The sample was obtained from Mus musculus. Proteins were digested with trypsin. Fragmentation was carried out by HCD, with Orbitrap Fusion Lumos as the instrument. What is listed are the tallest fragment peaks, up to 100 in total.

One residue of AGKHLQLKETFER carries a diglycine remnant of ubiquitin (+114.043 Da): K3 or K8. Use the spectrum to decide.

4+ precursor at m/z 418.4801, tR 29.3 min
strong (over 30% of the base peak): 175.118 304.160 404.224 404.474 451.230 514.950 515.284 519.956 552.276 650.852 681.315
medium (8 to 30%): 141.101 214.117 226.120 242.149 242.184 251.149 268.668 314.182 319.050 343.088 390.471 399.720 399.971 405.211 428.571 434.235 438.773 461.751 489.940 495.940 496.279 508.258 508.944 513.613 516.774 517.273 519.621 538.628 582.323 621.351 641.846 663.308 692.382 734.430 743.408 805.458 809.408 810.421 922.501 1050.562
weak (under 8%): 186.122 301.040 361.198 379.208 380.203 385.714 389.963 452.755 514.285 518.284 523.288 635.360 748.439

Modification site K3, peptide AGK(gg)HLQLKETFER. What is seen for y9 2+ at 582.323, y10 2+ at 650.852 and y6 at 809.408 fits K3 and does not fit K8.

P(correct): 0.99
Peak identities:
m/z 175.118: y1
m/z 226.120: y3 2+
m/z 242.149: LQ internal
m/z 242.184: LK internal
m/z 251.149: HL internal
m/z 304.160: y2
m/z 379.208: HLQ internal
m/z 380.203: K(gg)H internal
m/z 405.211: y6 2+
m/z 434.235: y10 3+
m/z 451.230: y3
m/z 452.755: y7-H2O 2+
m/z 461.751: y7 2+
m/z 508.258: b4
m/z 514.950: y11 3+
m/z 515.284: y11 3+ isotope
m/z 516.774: y8-H2O 2+
m/z 517.273: y8-NH3 2+
m/z 552.276: y4
m/z 582.323: y9 2+
m/z 621.351: b5
m/z 641.846: y10-H2O 2+
m/z 650.852: y10 2+
m/z 663.308: y5-H2O
m/z 681.315: y5
m/z 809.408: y6
m/z 922.501: y7
m/z 1050.562: y8